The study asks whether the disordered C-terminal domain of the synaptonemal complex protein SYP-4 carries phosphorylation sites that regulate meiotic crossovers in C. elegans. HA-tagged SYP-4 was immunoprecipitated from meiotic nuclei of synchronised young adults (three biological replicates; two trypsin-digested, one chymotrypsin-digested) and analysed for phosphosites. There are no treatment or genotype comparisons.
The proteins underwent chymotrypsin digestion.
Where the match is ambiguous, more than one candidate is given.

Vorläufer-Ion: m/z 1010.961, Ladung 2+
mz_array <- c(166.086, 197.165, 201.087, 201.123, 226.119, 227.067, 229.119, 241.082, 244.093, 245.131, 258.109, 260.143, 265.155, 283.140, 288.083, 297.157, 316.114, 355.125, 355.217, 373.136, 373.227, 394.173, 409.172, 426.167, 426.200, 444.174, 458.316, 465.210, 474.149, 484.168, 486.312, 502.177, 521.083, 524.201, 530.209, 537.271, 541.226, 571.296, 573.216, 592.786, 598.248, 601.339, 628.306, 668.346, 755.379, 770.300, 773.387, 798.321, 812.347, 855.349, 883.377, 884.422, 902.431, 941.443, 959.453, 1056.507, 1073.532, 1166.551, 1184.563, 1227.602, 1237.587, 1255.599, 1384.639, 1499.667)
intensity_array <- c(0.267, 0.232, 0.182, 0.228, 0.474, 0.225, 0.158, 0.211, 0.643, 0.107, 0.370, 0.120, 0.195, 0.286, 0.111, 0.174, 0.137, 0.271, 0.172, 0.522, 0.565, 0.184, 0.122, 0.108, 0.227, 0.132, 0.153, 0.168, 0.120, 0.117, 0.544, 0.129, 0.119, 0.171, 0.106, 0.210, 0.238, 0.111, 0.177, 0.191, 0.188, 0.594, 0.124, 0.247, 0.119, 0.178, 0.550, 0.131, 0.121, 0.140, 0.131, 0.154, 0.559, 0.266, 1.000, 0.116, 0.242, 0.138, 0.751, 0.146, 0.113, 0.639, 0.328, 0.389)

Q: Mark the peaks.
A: 166.09 is y1 | 265.16 is y2 | 260.14 is b2 | 373.23 is b3 | 486.31 is b4 | 601.34 is b5 | 773.39 is b7 | 902.43 is b8 | 959.45 is b9 | 1056.51 is b10 | 1184.56 is b11 | 592.79 is b11++ | 1255.60 is b12 | 628.31 is b12++ | 1384.64 is b13 | 1499.67 is b14 | 355.22 is b3-H2O | 755.38 is b7-H2O | 884.42 is b8-H2O | 941.44 is b9-H2O | 1166.55 is b11-H2O | 1237.59 is b12-H2O | 458.32 is a4 | 1227.60 is a12 | 201.09 is AE internal | 201.12 is ID-CO internal | 226.12 is PQ internal | 229.12 is ID internal | 244.09 is DQ internal | 245.13 is MI internal | 258.11 is QE internal | 283.14 is GPQ internal | 288.08 is DGD internal | 297.16 is PQA internal | 316.11 is AED internal | 355.13 is EDQ-H2O internal | 373.14 is EDQ internal | 426.20 is PQAE internal | 444.17 is QAED internal | 502.18 is EDQE internal | 541.23 is PQAED internal

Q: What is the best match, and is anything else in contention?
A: KMIIDGDEGPQAEDQEVF
ID confidence: 99%

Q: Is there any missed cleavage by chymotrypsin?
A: Missed sites: 0.